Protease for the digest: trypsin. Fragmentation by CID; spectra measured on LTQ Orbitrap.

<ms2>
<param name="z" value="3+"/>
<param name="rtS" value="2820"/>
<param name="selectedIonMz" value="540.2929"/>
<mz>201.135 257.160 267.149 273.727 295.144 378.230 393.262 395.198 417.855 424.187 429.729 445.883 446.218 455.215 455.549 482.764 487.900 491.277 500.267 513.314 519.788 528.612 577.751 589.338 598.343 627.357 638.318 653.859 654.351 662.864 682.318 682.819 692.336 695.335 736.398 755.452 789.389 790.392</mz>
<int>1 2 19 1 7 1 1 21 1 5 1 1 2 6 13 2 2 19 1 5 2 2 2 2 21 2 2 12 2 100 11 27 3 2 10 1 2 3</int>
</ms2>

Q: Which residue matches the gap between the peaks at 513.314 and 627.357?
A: Delta = 114.043; match: asparagine (N) (residue mass 114.043).

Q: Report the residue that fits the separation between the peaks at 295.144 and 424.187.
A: The two peaks differ by 129.043; this matches glutamate (E), residue mass 129.043.

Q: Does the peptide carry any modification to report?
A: The answer is no.

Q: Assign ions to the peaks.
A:
- 513.314: y4
- 257.160: y4^2
- 627.357: y5 +N
- 755.452: y6 +K
- 378.230: y6^2
- 491.277: y8^2 +PE
- 598.343: y10^2 +IT
- 662.864: y11^2 +E
- 736.398: y12^2 +F
- 295.144: b2 +FF
- 424.187: b3 +E
- 638.318: b5 +IT
- 482.764: y8-17^2
- 589.338: y10-18^2
- 653.859: y11-18^2
- 654.351: y11-17^2
- 267.149: a2

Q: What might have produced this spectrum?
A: {"FFEITPEKNPQLR": 0.99}

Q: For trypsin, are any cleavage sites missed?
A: missed=1; after K8.